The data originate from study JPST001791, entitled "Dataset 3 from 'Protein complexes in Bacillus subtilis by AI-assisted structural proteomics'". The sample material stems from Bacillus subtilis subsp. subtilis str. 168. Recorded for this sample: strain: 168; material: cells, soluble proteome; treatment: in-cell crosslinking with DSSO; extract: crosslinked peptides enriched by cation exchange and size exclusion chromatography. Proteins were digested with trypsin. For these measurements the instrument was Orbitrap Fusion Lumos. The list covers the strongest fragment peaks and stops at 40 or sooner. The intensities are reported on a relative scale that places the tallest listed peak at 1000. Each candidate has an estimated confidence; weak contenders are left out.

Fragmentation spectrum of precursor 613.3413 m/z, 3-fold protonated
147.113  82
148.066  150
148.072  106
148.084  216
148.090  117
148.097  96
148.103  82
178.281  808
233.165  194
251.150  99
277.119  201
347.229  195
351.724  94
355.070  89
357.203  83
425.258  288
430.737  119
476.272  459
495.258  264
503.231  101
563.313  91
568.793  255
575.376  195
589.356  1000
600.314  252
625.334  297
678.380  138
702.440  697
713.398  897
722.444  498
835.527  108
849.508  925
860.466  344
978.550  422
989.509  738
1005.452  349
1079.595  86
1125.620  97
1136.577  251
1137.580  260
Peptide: KPNPYLFEFILESLK
Estimated probability: 99%
Other contenders: n/a
Mods: none | Error: -0.3 ppm | Backbone bonds with an ion: 9 of 14 | From protein: DNA repair protein RecO (recO, P42095) | Protein's organism: Bacillus subtilis
Fragment ions: y1+ = 147.113, int(FE) = 277.119, y3+ = 347.229, y6++ = 351.724, b6++ = 357.203, y7++ = 425.258, b7++ = 430.737, y4+ = 476.272, b8++ = 495.258, y9++ = 563.313, b9++ = 568.793, y5+ = 589.356, b5+ = 600.314, b10++ = 625.334, y6+ = 702.440, b6+ = 713.398, y7+ = 849.508, b7+ = 860.466, y8+ = 978.550, b8+ = 989.509, y9+ = 1125.620, b9+ = 1136.577, b9+ 13C = 1137.580